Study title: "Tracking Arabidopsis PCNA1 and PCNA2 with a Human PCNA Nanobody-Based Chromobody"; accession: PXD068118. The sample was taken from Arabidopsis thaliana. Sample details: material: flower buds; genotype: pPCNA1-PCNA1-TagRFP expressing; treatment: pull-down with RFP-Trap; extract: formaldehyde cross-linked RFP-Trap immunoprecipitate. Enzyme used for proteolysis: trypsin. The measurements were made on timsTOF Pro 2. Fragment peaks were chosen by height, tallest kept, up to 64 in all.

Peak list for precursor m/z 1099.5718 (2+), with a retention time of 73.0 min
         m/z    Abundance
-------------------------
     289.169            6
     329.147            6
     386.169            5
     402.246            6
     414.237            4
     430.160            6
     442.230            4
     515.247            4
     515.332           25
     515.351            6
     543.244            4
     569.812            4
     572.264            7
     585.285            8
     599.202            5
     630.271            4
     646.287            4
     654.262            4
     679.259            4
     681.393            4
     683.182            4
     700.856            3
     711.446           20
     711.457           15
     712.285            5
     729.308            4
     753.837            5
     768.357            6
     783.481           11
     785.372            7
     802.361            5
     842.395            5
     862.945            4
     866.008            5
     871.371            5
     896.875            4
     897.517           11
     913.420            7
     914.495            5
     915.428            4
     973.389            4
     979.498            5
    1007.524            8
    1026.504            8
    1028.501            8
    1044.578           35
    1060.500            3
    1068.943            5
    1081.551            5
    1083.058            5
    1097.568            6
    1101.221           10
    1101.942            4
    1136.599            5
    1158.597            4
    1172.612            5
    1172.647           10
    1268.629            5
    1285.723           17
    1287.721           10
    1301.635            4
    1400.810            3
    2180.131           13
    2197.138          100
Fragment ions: 402.246 -> y3, 515.332 -> y4, 711.446 -> y6, 897.517 -> y8, 1044.578 -> y9, 1172.647 -> y10, 1285.723 -> y11, 914.495 -> y16++, 1007.524 -> y18++, 442.230 -> b5, 913.420 -> b9, 1026.504 -> b10, 1301.635 -> b12, 414.237 -> a5, 329.147 -> EAQ internal, 386.169 -> GEAQ internal, 430.160 -> AQDD internal
Candidate peptides: {"ALGEAQDDILQFDAPVLINR": "99%"}
Modified residues: none | Calculated mass: 2197.1379 Da | Mass error: -4.0 ppm | Explained intensity: 34% | Bond coverage: 10 of 19 | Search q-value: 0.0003 | Measured neutral mass: 2197.129 Da